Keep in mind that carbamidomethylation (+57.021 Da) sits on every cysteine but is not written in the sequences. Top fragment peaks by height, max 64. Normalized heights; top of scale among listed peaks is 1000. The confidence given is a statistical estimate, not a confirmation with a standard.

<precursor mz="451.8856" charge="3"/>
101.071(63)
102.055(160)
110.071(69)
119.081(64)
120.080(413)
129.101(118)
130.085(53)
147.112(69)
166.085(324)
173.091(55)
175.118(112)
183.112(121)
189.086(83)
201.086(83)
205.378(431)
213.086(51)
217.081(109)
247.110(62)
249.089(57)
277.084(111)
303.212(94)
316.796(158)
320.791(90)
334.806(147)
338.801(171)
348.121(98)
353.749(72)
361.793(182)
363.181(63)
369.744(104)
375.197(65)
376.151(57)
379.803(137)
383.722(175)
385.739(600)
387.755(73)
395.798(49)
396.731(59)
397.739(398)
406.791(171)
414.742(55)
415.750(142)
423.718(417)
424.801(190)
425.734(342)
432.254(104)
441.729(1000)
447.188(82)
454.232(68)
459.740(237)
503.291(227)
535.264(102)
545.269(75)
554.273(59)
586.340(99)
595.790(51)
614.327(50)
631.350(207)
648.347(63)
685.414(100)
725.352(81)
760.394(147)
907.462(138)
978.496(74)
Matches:
1) VM[+15.9949]EAFEQAERK: 99%
PTMs: oxidation on M2 | Share of listed intensity explained: 26% | Cleavages seen: 9 of 10 | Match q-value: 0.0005 | Protein: 2-oxoisovalerate dehydrogenase subunit alpha, mitochondrial (Bckdha, P50136) | Position in protein: 387-397 | Organism: Mus musculus | Residues the ladder does not order: V1-M2
What each peak is: {"101.071": "Q immonium", "102.055": "E immonium", "120.080": "F immonium", "129.101": "y1-H2O", "130.085": "y1-NH3", "147.112": "y1", "183.112": "b2-CH4SO", "247.110": "b2", "303.212": "y2", "348.121": "int. M[+15.9949]EA", "376.151": "b3", "432.254": "y3", "447.188": "b4", "454.232": "y7(2+)", "503.291": "y4", "545.269": "y9-H2O(2+)", "554.273": "y9(2+)", "614.327": "y5-NH3", "631.350": "y5", "760.394": "y6", "907.462": "y7", "978.496": "y8"}

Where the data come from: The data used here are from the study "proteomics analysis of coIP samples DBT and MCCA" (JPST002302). The sample is from Mus musculus. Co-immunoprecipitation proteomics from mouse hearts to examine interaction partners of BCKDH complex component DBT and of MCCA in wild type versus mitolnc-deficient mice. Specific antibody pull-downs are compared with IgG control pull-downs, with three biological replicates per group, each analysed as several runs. The sample: genotype: wild type; treatment: anti-DBT antibody pull-down. The proteins had been digested by trypsin. Acquisition details: instrument Q Exactive, fragmentation HCD.